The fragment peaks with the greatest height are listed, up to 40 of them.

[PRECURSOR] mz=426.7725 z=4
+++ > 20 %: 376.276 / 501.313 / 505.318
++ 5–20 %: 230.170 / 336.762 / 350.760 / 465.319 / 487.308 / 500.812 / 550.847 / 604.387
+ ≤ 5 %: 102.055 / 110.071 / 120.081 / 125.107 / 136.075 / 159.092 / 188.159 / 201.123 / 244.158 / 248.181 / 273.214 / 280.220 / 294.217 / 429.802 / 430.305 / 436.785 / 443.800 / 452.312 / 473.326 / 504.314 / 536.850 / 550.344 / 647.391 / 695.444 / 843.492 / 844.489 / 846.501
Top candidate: [+229.1629]-K[+229.1629]IWDVVEK[+229.1629]
Match confidence: secure, 99%
Theoretical neutral mass: 1703.0590 Da; Explained intensity: 77%; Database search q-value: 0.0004; Taxon: Bos taurus
Annotated peaks:
| m/z | ion |
|---|---|
| 102.06 | imm(E) |
| 159.09 | imm(W) |
| 230.17 | cleaved tag |
| 244.16 | y2-H2O++ |
| 294.22 | b1++ |
| 350.76 | b2++ |
| 376.28 | y1 |
| 443.80 | b3++ |
| 487.31 | y2-H2O |
| 501.31 | b4++ |
| 505.32 | y2 |
| 550.85 | b5++ |
| 604.39 | y3 |

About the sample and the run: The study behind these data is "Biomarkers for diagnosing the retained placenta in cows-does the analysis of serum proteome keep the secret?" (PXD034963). organism=Bos taurus. Sample conditions: material: serum; time: 12-24 h after calving; mixed groups: retained placenta and physiologic puerperium samples plus pooled internal standard. Digestion enzyme: trypsin. Instrument of acquisition: Q Exactive.